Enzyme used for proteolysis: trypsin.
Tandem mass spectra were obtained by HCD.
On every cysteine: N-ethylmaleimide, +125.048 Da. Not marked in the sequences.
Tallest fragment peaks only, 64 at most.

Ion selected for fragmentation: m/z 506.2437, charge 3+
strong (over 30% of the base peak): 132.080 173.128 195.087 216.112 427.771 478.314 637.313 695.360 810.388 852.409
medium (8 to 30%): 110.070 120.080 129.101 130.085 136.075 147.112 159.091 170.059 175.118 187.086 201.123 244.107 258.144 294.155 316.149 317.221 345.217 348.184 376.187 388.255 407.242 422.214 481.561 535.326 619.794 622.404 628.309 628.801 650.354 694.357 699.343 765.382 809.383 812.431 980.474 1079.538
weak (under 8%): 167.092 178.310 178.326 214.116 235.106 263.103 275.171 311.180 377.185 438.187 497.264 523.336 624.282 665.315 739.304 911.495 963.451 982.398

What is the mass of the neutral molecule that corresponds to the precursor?
The value is 1515.709 Da, the product of (m/z − 1.00728) and 3.

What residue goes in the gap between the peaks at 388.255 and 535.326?
Gap of 147.071 observed, consistent with residue mass 147.068 for phenylalanine (F).

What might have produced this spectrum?
GWGHVQSDDFLQK
Match confidence: secure

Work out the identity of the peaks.
110.07 = H immonium; 120.08 = F immonium; 129.10 = y_1-H2O; 130.09 = y_1-NH3; 147.11 = y_1; 159.09 = W immonium; 216.11 = a_2; 244.11 = b_2; 258.14 = y_2-NH3; 275.17 = y_2; 294.16 = GHV internal; 376.19 = DFL internal; 388.26 = y_3; 422.21 = GHVQ internal; 438.19 = b_4; 535.33 = y_4; 628.31 = y_11-H2O++; 628.80 = y_11-NH3++; 637.31 = y_11++; 650.35 = y_5; 665.32 = b_6; 765.38 = y_6; 852.41 = y_7; 963.45 = y_8-NH3; 980.47 = y_8; 982.40 = b_9; 1079.54 = y_9

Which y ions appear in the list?
y1, y2, y3, y4, y5, y6, y7, y8, y9 and y11.

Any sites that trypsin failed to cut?
None present.

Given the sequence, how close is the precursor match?
The theoretical value, m/z 506.2442, yields a relative error of -0.9 ppm.